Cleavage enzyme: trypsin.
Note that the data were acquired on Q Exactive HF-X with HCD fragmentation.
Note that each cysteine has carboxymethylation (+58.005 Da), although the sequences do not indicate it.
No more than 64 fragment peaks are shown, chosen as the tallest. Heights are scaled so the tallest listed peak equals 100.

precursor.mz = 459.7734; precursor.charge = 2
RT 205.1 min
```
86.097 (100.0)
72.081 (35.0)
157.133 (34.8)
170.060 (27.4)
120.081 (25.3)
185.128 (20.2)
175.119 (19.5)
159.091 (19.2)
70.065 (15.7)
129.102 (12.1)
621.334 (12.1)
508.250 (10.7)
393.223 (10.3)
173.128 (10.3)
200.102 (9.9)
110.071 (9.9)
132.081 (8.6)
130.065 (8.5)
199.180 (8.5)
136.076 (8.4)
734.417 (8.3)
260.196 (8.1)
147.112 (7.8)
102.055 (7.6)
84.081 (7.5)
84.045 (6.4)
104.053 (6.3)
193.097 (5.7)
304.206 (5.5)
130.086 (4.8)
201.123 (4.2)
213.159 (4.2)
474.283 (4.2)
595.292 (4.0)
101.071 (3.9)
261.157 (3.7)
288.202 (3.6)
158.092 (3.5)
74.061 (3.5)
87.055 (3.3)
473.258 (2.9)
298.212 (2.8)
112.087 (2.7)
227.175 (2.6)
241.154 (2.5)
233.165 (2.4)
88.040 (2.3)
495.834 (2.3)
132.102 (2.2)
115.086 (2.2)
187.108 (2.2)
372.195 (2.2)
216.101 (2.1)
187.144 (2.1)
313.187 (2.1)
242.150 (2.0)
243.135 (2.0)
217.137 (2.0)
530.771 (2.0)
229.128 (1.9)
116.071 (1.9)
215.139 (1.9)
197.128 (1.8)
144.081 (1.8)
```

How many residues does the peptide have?
The peptide is 8 residues long.

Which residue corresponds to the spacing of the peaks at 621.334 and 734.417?
Difference 113.083, in line with leucine or isoleucine (L/I) (residue mass 113.084).

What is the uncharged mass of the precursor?
Neutral mass = 2 × (m/z − 1.00728) = 917.532 Da.

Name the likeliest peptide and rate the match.
ALLLDFAR (99%)

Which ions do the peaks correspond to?
86.097: L/I immonium
88.040: D immonium
112.087: R-NH3 immonium
120.081: F immonium
157.133: a2
158.092: y1-NH3
175.119: y1
185.128: b2
199.180: int. LL-CO
227.175: int. LL
229.128: y2-NH3
298.212: b3
393.223: y3
508.250: y4
621.334: y5
734.417: y6

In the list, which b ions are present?
b2 and b3.